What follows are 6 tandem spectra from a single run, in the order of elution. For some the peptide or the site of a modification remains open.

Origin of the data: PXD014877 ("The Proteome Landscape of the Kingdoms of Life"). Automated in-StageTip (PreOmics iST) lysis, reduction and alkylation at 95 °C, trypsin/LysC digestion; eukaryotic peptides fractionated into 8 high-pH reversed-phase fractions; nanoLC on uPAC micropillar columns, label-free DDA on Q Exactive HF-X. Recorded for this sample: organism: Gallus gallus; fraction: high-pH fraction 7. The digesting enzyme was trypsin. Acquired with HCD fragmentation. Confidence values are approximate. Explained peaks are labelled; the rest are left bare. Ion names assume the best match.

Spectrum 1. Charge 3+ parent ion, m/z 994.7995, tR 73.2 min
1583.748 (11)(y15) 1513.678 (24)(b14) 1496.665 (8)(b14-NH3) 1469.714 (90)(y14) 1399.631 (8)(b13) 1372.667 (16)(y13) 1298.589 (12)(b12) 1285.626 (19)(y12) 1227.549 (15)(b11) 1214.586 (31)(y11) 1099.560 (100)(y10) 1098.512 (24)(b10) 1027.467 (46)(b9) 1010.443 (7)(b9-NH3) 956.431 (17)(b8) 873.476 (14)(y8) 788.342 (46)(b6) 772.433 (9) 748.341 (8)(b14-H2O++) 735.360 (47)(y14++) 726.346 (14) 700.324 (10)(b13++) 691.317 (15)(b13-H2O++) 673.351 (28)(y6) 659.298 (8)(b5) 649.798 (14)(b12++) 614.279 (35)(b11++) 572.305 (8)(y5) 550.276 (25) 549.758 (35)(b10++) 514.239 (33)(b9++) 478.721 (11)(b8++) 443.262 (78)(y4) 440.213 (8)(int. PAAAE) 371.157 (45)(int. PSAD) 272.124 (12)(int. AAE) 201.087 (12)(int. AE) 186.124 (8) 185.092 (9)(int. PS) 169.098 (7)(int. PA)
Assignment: TQK[+57.0215]DEEPAAAEATNPSADPETVTEPQAK
Confidence: 55%
Not ruled out: [+57.0215]-TQKDEEPAAAEATNPSADPETVTEPQAK (confidence 10%); TQKDE[+57.0215]EPAAAEATNPSADPETVTEPQAK (confidence 5%)

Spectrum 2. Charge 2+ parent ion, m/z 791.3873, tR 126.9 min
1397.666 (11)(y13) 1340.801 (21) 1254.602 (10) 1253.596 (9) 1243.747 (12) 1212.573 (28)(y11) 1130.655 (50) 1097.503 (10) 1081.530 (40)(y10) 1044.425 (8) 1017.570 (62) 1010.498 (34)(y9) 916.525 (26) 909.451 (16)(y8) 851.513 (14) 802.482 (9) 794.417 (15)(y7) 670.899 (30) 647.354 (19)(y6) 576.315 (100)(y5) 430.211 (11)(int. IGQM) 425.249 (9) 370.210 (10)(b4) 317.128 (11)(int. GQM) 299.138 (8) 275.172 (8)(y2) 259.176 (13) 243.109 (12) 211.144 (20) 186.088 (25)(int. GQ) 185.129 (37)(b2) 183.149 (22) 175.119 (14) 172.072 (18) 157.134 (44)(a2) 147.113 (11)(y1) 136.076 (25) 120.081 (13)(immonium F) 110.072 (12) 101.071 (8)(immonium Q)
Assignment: AIGQMATDFAPGFQK
Confidence: 99%
Mods: none; Molecular formula: C71H108N18O21S; Theoretical neutral mass: 1580.7657 Da; Precursor error: -3.6 ppm; Matched intensity: 52%; Protein: Importin-5 (IPO5, A0A8V0XP15); Organism: Gallus gallus

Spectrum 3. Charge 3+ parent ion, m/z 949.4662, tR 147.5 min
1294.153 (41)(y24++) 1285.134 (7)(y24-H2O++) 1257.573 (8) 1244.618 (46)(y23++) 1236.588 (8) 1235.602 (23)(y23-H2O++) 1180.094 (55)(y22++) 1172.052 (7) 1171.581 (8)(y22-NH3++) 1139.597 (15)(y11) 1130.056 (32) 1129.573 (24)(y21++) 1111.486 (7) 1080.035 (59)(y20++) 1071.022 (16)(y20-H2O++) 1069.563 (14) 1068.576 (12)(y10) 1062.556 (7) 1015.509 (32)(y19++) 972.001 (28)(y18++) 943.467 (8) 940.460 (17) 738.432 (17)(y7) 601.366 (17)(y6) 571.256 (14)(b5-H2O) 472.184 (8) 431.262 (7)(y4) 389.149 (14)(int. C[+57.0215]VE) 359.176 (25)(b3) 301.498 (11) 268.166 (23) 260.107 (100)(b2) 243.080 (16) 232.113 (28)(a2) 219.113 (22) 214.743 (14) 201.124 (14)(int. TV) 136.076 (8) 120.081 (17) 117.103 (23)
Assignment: VC[+57.0215]VETVESGTMTK[+57.0215]DLAGC[+57.0215]IHGLANVK
Confidence: 65%

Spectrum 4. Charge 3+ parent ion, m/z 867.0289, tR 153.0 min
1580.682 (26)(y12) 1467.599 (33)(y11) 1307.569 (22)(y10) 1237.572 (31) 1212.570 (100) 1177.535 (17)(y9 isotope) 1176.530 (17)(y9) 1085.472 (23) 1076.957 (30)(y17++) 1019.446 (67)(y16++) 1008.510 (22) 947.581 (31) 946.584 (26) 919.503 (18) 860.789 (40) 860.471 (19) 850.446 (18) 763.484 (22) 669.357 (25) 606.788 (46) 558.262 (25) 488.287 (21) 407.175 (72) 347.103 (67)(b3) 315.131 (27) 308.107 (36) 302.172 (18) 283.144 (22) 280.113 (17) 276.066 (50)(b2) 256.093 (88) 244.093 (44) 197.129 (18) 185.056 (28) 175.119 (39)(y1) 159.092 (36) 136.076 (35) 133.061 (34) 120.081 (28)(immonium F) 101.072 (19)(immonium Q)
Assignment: DC[+57.0215]AVDPTC[+57.0215]VLC[+57.0215]MDC[+57.0215]FQNSIHR selected as M+1
Confidence: 90%
Mods: carbamidomethylation on C2, carbamidomethylation on C8, carbamidomethylation on C11 and carbamidomethylation on C14; Molecular formula: C104H164N32O36S5; Theoretical neutral mass: 2597.0590 Da; Matched intensity: 31%; Protein: E3 ubiquitin-protein ligase (UBR1, A0A8V0ZM17); Organism: Gallus gallus

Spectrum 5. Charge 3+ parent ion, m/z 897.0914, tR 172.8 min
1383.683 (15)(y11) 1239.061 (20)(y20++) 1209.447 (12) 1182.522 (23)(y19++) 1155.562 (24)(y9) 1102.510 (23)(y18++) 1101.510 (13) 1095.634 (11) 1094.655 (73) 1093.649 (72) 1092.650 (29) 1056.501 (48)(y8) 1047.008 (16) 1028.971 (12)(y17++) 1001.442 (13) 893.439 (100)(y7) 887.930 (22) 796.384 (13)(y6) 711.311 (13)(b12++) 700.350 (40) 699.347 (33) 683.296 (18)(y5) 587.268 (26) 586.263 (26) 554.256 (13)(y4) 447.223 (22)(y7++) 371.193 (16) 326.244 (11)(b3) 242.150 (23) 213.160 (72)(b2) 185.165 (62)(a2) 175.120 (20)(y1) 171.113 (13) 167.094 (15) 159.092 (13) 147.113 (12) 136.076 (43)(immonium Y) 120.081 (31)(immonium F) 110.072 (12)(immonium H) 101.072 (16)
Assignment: VLLC[+57.0215]FSN[+0.9840]GNHYDIVYPIEYSER
Confidence: 75%
Not ruled out: VLLC[+57.0215]FSNGN[+0.9840]HYDIVYPIEYSER (confidence 20%)
Protein: OTU domain-containing protein 4 (OTUD4, A0A8V0XSK6); Organism: Gallus gallus

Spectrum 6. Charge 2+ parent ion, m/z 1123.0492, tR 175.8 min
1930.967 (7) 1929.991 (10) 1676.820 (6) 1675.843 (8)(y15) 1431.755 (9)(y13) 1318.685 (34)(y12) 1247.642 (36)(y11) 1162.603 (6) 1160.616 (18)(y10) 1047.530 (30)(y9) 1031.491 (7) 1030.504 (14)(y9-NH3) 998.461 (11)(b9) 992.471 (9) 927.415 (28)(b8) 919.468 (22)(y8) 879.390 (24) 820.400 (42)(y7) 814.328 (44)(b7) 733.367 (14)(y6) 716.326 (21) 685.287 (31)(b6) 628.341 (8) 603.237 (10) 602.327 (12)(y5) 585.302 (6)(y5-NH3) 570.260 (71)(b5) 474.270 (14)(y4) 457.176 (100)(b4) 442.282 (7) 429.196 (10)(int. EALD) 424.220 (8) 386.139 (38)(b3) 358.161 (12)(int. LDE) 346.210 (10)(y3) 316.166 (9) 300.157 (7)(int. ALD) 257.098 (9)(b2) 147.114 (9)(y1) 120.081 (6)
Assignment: C[+39.9949]IEALDELASLQVSMQQAQK
Confidence: 75%